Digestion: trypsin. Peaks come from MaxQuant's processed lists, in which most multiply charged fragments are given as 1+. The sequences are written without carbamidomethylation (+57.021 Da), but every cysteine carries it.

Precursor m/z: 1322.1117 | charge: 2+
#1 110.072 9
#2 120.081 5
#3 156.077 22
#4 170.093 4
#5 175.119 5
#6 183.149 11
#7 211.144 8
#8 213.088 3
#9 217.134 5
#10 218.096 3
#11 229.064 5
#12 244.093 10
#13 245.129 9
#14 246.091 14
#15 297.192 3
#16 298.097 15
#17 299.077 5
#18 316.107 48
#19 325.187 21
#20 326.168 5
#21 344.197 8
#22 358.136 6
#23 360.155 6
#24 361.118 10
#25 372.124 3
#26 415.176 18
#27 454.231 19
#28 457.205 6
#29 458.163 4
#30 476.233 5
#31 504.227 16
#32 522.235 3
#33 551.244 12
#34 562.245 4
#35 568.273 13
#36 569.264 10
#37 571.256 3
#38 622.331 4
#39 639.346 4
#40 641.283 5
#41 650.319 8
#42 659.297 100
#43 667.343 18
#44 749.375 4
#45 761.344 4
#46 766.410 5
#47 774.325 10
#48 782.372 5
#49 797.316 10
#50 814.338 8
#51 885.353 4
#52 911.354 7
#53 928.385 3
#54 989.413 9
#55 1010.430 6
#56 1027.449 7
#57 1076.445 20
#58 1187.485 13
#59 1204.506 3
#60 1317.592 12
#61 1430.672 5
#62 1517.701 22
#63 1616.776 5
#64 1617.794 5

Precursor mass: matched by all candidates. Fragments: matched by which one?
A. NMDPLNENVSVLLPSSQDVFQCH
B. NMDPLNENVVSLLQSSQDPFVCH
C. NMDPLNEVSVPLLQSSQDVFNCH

Chosen: B (NMDPLNENVVSLLQSSQDPFVCH). Number of matched b and y ions: 14 for A, 19 for B and 7 for C.

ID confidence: firm, 99%
Interpreted peaks: imm. H (110.072); imm. F (120.081); y1 (156.077); PL-CO internal (183.149); PL internal (211.144); DP internal (213.088); PF-CO internal (217.134); a2 (218.096); b2-NH3 (229.064); NE internal (244.093); PF internal (245.129); b2 (246.091); y2-H2O (298.097); y2 (316.107); PLN internal (325.187); DPL internal (326.168); PFV internal (344.197); NEN internal (358.136); DPF internal (360.155); b3 (361.118); y3 (415.176); PLNE internal (454.231); NENV internal (457.205); PFVC internal (504.227); y4 (562.245); PLNEN internal (568.273); b5 (571.256); y5 (659.297); PLNENV internal (667.343); y6 (774.325); b7-NH3 (797.316); b7 (814.338); y7-NH3 (885.353); b8-NH3 (911.354); b8 (928.385); y8 (989.413); b9-NH3 (1010.430); b9 (1027.449); y9 (1076.445); y10-NH3 (1187.485); y10 (1204.506); y11 (1317.592); y12 (1430.672); y13 (1517.701); y14 (1616.776)